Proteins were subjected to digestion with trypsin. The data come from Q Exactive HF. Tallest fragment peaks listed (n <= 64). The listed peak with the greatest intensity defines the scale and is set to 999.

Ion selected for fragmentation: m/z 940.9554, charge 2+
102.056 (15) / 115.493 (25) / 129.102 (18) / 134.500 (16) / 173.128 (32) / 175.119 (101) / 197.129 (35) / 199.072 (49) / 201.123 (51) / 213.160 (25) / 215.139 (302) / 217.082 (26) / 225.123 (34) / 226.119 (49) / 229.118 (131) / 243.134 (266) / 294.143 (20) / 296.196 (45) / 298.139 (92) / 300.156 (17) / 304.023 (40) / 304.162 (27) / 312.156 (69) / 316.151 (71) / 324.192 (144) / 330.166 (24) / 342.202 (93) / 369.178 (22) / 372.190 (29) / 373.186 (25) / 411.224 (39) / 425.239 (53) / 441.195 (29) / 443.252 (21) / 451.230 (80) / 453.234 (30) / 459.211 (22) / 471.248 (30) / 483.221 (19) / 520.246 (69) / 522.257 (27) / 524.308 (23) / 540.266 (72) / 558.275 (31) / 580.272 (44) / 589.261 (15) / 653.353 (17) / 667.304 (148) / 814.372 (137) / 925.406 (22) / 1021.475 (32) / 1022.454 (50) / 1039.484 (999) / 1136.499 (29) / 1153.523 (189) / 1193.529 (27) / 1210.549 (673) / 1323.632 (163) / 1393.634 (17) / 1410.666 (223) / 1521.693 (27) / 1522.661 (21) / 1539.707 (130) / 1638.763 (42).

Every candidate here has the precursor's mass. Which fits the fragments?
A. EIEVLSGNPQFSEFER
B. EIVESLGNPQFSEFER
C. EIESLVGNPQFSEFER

Result: B, EIVESLGNPQFSEFER. Matched b and y fragment ions: 14 for A, 18 for B and 13 for C.

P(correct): 99%
Assigned peaks: 102.056 [a1], 173.128 [internal-SL-CO], 175.119 [y1], 199.072 [internal-ES-H2O], 201.123 [internal-SL], 213.160 [internal-IV], 215.139 [a2], 217.082 [internal-ES], 225.123 [b2-H2O], 226.119 [internal-PQ], 229.118 [internal-VE], 243.134 [b2], 298.139 [internal-VES-H2O], 304.162 [y2], 312.156 [internal-ESL-H2O], 316.151 [internal-VES], 324.192 [b3-H2O], 330.166 [internal-ESL], 342.202 [b3], 372.190 [internal-SLGN], 373.186 [internal-PQF], 443.252 [a4], 451.230 [y3], 453.234 [b4-H2O], 471.248 [b4], 520.246 [y8 2+], 540.266 [b5-H2O], 558.275 [b5], 580.272 [y4], 589.261 [internal-PQFSE], 653.353 [b6-H2O], 667.304 [y5], 814.372 [y6], 925.406 [y7-NH3], 1021.475 [y8-H2O], 1022.454 [y8-NH3], 1039.484 [y8], 1136.499 [y9-NH3], 1153.523 [y9], 1193.529 [y10-NH3], 1210.549 [y10], 1323.632 [y11], 1393.634 [y12-NH3], 1410.666 [y12], 1521.693 [y13-H2O], 1539.707 [y13], 1638.763 [y14]